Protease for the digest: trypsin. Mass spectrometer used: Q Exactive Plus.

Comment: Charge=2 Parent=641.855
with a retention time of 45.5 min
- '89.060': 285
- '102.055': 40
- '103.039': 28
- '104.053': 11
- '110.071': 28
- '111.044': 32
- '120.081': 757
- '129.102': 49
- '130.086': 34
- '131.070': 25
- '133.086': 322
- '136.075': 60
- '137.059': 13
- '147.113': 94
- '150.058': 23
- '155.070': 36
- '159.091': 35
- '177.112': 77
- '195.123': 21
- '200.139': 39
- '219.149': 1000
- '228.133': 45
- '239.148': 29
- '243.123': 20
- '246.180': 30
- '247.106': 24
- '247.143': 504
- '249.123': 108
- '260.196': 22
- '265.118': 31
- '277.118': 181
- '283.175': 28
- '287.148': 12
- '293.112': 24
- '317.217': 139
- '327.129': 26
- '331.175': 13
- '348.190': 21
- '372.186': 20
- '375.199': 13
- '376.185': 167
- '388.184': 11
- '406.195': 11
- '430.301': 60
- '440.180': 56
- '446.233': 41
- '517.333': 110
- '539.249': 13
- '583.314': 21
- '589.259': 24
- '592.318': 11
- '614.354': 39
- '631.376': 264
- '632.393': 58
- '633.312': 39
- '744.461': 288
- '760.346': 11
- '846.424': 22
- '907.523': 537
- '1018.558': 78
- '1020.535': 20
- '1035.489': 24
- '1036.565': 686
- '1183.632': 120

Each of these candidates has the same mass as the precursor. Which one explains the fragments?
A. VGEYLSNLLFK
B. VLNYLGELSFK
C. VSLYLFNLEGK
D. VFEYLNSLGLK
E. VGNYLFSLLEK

VFEYLNSLGLK, option D. b and y ion matches: 3 for A, 3 for B, 3 for C, 14 for D and 3 for E.

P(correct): 99%
What each peak is: a2 at 219.149 | Imm-F at 120.081 | y9 at 1036.565 | y8 at 907.523 | b2 at 247.143 | y7 at 744.461 | y6 at 631.376 | internal FE at 277.118 | b3 at 376.185 | y3 at 317.217 | y10 at 1183.632 | y5 at 517.333 | internal FE-CO at 249.123 | y1 at 147.113 | y9-H2O at 1018.558 | Imm-Y at 136.075 | y4 at 430.301 | internal FEY at 440.180 | y1-H2O at 129.102 | internal LN at 228.133 | Imm-E at 102.055 | internal LN-CO at 200.139 | y6-NH3 at 614.354 | y1-NH3 at 130.086 | internal EY-CO at 265.118 | internal EY at 293.112 | y2 at 260.196 | a3 at 348.190 | y10-H2O²⁺ at 583.314 | internal NSLG at 372.186 | b4 at 539.249 | internal EYL-H2O at 388.184 | internal EYL at 406.195 | y10²⁺ at 592.318